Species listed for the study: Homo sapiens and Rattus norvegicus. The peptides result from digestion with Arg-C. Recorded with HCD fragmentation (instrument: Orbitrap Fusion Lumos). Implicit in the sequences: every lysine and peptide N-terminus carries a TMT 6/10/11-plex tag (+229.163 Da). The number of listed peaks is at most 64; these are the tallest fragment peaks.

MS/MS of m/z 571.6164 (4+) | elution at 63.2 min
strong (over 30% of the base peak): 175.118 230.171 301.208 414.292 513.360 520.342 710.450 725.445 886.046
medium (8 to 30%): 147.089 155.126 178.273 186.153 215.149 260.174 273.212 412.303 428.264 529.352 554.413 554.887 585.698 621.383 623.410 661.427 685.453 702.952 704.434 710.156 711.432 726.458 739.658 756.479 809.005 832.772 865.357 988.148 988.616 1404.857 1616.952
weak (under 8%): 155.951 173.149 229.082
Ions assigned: y9³⁺ (520.342); b2 (414.292); whole tag (230.171); b3 (513.360); b5 (725.445); y1 (175.118); y11²⁺ (886.046); b1 (301.208); b10³⁺ (585.698); a1 (273.212); y4 (529.352); b11³⁺ (623.410)
Possible sequences: {"ALVPDSVKKELLQR": 0.99}
Monoisotopic mass: 2282.4294 Da
Precursor error: +3.1 ppm
Share of listed intensity explained: 49%
Cleavages seen: 7 of 13
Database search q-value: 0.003
Stretches of unproven order: P4-D5, S6-E10, L12-Q13